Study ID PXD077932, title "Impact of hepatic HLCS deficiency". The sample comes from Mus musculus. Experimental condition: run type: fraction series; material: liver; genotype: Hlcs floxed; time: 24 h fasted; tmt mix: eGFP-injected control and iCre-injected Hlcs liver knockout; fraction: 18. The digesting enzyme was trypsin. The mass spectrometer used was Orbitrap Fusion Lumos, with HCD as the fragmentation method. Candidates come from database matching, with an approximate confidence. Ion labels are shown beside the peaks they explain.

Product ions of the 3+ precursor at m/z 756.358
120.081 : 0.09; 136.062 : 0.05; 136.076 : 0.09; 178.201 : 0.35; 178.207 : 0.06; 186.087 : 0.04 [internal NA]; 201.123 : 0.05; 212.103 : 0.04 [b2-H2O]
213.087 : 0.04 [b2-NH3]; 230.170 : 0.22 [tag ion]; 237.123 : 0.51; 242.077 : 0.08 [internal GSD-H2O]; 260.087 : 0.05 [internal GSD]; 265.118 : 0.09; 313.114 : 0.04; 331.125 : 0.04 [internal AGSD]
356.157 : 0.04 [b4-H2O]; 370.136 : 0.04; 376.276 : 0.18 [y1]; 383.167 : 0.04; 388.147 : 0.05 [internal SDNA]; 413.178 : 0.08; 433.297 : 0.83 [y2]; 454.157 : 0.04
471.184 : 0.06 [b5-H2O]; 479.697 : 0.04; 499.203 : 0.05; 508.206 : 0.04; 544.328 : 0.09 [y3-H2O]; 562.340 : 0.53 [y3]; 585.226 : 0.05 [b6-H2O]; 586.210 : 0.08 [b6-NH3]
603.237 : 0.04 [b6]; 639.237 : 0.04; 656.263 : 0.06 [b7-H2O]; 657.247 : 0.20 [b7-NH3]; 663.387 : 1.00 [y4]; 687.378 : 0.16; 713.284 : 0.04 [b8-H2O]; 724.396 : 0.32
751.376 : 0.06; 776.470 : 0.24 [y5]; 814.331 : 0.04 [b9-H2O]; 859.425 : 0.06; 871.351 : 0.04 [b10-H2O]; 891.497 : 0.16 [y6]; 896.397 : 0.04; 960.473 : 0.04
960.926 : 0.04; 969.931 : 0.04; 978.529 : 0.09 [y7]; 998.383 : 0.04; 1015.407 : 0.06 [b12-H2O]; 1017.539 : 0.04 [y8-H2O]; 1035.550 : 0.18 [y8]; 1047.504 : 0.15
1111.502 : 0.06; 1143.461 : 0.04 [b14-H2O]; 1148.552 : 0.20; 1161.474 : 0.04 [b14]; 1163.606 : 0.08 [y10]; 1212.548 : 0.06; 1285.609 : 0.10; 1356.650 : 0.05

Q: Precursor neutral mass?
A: 2266.052 Da, which is the difference m/z − 1.00728 multiplied by 3.

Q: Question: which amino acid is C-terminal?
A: Lysine, symbol K.

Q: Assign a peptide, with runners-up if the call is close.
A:
* QTGSDNAGTGSGAGAGSDITEGK(+229.16) - 0.99

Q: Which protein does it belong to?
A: A-kinase anchoring protein 17A (Akap17a, A0AAA9WW07), residues 581 to 603.